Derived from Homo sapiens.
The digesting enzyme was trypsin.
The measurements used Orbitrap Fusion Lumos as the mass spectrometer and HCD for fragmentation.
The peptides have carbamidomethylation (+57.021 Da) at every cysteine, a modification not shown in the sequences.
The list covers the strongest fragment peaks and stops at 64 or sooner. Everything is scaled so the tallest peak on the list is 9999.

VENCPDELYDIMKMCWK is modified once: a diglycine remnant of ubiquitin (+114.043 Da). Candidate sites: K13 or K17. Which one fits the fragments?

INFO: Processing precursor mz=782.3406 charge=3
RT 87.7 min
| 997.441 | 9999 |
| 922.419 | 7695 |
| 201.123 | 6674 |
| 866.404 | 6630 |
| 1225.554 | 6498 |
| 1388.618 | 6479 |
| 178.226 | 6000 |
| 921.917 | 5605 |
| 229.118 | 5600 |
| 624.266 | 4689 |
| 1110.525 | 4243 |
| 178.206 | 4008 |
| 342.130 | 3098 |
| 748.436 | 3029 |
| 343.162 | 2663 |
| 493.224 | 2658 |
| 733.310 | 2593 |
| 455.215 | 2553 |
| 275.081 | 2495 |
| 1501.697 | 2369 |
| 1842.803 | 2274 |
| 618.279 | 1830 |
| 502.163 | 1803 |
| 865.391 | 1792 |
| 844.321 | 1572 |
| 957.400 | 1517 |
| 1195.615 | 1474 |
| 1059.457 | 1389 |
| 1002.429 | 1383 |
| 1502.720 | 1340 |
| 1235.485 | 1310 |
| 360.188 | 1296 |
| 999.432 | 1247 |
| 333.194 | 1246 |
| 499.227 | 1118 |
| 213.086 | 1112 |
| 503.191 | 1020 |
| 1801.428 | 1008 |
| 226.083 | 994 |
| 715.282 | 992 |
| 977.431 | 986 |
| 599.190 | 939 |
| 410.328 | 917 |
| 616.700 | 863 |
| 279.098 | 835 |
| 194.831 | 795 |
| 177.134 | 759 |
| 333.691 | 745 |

The fragment evidence, y2 at 333.194, y3 at 493.224 and y4 at 624.266, agrees with K13 but not with K17. The modified site is K13, giving VENCPDELYDIMK[GG]MCWK.

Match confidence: 99%
Peak labels: 997.441 = y6, 922.419 = y13^2+ M+1, 201.123 = a2, 866.404 = y5, 1225.554 = y8, 1388.618 = y9, 921.917 = y13^2+, 229.118 = b2, 624.266 = y4, 1110.525 = y7, 342.130 = internal-PDE, 343.162 = b3, 493.224 = y3, 733.310 = internal-PDELYD, 455.215 = internal-PDEL, 275.081 = internal-NC, 1501.697 = y10, 1842.803 = y13, 618.279 = internal-PDELY, 502.163 = internal-CPDE, 844.321 = b7, 957.400 = b8, 1235.485 = b10, 333.194 = y2, 499.227 = y6^2+, 213.086 = internal-PD, 503.191 = b4, 715.282 = b6, 279.098 = internal-YD